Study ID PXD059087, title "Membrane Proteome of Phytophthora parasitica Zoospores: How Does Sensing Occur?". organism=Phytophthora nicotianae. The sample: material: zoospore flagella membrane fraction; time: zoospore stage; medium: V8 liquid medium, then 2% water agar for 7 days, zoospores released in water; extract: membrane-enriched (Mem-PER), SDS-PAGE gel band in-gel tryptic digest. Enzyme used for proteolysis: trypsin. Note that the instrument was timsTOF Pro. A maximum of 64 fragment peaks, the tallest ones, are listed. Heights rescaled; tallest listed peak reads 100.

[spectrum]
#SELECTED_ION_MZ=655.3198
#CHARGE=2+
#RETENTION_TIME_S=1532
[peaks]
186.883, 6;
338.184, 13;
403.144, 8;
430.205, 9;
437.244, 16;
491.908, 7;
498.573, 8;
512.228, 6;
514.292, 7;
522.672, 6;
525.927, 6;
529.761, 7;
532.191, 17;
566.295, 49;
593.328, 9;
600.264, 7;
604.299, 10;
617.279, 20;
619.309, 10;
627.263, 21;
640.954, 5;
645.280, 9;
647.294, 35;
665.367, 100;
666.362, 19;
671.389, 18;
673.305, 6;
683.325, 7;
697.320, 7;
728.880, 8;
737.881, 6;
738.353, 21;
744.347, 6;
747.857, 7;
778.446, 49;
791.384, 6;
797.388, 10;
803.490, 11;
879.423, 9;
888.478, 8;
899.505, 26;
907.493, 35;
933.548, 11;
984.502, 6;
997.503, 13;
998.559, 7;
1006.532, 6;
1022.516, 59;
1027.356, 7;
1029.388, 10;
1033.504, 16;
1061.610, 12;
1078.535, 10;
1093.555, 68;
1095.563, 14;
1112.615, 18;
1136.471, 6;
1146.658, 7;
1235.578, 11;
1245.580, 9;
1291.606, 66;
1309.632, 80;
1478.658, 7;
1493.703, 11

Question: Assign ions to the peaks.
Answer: 338.184: y2 | 437.244: y3 | 566.295: y4 | 665.367: y5 | 778.446: y6 | 907.493: y7 | 1022.516: y8 | 1093.555: y9 | 403.144: b4 | 532.191: b5 | 645.280: b6 | 744.347: b7 | 627.263: b6-H2O | 617.279: a6 | 1309.632: parent

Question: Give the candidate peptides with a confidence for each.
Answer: SEADEIVEVYR - 99%

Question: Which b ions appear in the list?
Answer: b4, b5, b6 and b7.

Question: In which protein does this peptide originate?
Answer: 1,3-beta-glucan synthase (L917_03499, W2LSR4), residues 1071 to 1081 (other genes whose proteins hold it: 3).

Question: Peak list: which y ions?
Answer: y2, y3, y4, y5, y6, y7, y8 and y9.